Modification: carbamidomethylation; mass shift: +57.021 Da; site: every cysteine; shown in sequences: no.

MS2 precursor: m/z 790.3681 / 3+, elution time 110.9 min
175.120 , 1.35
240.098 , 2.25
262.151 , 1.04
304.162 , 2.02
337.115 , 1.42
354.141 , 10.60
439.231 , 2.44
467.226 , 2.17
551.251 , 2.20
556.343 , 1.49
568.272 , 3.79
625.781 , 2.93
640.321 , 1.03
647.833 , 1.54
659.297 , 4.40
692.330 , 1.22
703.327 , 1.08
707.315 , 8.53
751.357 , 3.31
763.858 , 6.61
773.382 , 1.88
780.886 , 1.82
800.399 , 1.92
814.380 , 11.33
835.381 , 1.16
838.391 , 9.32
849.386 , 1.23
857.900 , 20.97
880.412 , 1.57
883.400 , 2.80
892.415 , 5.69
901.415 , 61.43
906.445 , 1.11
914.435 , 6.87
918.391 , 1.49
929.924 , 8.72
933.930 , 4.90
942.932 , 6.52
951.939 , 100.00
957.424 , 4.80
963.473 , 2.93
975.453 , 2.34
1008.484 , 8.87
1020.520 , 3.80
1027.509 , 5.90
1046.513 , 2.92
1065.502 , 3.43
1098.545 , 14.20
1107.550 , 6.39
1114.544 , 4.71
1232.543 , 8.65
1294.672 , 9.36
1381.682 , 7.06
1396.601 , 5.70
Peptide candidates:
1) [Gln->pyro-Glu]-QQNLTSSTLYFQCRPEEER	0.99
PTMs: cyclisation to pyroglutamate on the N-terminus; Elemental formula: C100H153N29O36S; Monoisotopic mass: 2368.0754 Da; Error: +3.0 ppm; Observed mass: 2368.082 Da; Order taken from the database: Q1-Q2, F11-R14, P15-E17
Peaks accounted for: 175.12 is y1 | 240.10 is b2 | 304.16 is y2 | 337.12 is b3-17 | 354.14 is b3 | 439.23 is a4 | 467.23 is b4 | 551.25 is b5-17 | 568.27 is b5 | 625.78 is y9^2+ | 659.30 is y5 | 707.32 is y10^2+ | 763.86 is y11^2+ | 814.38 is y12^2+ | 849.39 is y13-17^2+ | 857.90 is y13^2+ | 892.42 is y14-18^2+ | 901.42 is y14^2+ | 942.93 is y15-18^2+ | 951.94 is y15^2+ | 957.42 is y7-18 | 1008.48 is y16^2+ | 1065.50 is y17^2+ | 1232.54 is y9-18 | 1396.60 is y10-17

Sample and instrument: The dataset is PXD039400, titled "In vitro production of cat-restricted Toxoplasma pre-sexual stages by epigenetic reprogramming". Species listed for the study: Homo sapiens and Toxoplasma gondii RH. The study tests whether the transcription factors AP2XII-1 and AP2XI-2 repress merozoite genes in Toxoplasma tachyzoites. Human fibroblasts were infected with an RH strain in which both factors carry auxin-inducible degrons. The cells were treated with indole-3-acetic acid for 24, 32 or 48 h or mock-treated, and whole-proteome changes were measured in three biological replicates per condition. Sample details: strain: RH AP2XII-1 mAID / AP2XI-2 mAID; material: infected human foreskin fibroblast cells; genotype: AP2XII-1 and AP2XI-2 conditional double knockdown (auxin-inducible degron); treatment: indole-3-acetic acid (AP2 depletion); time: 48 h; medium: DMEM with 10% fetal bovine serum. Digestion: trypsin. Spectrometer: Q Exactive HF.